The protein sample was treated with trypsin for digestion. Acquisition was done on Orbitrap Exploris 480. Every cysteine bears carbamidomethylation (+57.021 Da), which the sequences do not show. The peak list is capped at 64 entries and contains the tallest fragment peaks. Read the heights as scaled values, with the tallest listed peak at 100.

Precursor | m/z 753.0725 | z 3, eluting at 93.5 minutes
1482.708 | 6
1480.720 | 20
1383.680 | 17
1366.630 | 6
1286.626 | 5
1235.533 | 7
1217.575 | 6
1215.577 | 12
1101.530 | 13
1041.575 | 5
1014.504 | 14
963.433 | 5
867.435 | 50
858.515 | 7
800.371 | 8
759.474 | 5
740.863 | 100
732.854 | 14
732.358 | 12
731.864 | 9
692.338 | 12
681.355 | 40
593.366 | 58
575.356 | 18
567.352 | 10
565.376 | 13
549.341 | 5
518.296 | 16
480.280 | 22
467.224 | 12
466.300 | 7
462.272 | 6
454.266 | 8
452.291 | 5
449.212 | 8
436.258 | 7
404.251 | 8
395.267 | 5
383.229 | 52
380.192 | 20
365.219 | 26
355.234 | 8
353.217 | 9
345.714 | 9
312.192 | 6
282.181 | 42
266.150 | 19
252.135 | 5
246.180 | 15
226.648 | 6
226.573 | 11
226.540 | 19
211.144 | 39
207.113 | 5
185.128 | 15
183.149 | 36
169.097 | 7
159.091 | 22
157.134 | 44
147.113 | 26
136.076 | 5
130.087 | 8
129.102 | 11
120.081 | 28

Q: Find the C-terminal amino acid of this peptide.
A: Lysine, i.e. K.

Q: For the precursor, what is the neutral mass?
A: Applying (m/z − 1.00728) × 3 yields 2256.196 Da.

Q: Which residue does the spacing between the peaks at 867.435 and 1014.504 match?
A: The residue mass of phenylalanine (F) is 147.068, which matches the gap of 147.069.

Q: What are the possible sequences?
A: AIPLATPVPPANTFWYNSAVK
Confidence: very strong

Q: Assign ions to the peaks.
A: immonium F 120.081, y1-18 129.102, y1-17 130.087, immonium Y 136.076, y1 147.113, a2 157.134, immonium W 159.091, b2 185.128, y2 246.180, internal PPA 266.150, b3 282.181, internal VPPA 365.219, internal PPAN 380.192, internal PLAT 383.229, b4 395.267, y4 404.251, internal PVPPA 462.272, b5 466.300, internal PLATP 480.280, y5 518.296, b6-18 549.341, b6 567.352, y6 681.355, y7 867.435, y8 1014.504

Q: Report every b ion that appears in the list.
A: b2, b3, b4, b5 and b6.